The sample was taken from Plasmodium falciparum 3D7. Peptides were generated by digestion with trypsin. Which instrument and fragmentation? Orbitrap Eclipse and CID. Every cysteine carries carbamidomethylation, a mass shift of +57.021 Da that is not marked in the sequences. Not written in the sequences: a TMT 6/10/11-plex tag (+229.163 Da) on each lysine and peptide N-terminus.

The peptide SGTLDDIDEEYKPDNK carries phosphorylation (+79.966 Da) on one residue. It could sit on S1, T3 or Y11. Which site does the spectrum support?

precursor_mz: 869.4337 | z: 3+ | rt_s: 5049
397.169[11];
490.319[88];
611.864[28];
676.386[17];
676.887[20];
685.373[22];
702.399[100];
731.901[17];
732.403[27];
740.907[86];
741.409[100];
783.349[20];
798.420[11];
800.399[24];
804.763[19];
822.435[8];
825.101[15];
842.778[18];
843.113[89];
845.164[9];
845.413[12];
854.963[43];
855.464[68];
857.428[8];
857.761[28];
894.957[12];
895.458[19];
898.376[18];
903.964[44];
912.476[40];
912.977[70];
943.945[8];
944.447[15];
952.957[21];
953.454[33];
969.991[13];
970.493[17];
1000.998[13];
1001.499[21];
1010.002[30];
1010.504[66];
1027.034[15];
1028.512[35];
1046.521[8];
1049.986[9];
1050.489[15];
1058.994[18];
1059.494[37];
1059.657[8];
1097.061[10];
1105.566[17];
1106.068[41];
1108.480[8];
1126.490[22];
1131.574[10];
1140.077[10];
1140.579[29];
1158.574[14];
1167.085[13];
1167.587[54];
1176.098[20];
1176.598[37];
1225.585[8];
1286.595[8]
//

The observation of b1 at 397.169 and y15(2+) at 1105.566 is consistent with S1 and inconsistent with T3. The signal assigned to y8(2+) at 740.907, y10(2+) at 854.963 and y11(2+) at 912.476 is compatible with S1 and not with Y11. The modified site is S1, giving S[Phospho]GTLDDIDEEYKPDNK.

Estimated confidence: 90%
Not ruled out: SGT[Phospho]LDDIDEEYKPDNK (prob. 5%)
Peak assignments (top candidate):
b1	397.169
y2	490.319
y6(2+)	611.864
y7(2+)	676.386
y7(2+) M+1	676.887
b5-H3PO4	685.373
y4	702.399
y8-H2O(2+)	731.901
y8-H2O(2+) M+1	732.403
y8(2+)	740.907
y8(2+) M+1	741.409
b5	783.349
y9(2+)	798.420
b6-H3PO4	800.399
y10(2+)	854.963
y10(2+) M+1	855.464
b6	898.376
b12-H3PO4(2+)	903.964
y11(2+)	912.476
y11(2+) M+1	912.977
b12-H2O(2+)	943.945
b12-H2O(2+) M+1	944.447
b12(2+)	952.957
b12(2+) M+1	953.454
y12(2+)	969.991
y12(2+) M+1	970.493
b14-H3PO4(2+)	1010.002
b14-H3PO4(2+) M+1	1010.504
b8-H3PO4	1028.512
b14-H2O(2+)	1049.986
b14-H2O(2+) M+1	1050.489
b14(2+)	1058.994
b14(2+) M+1	1059.494
y5	1059.657
y15-NH3(2+)	1097.061
y15(2+)	1105.566
y15(2+) M+1	1106.068
b8-H2O	1108.480
b8	1126.490
b10-H3PO4	1286.595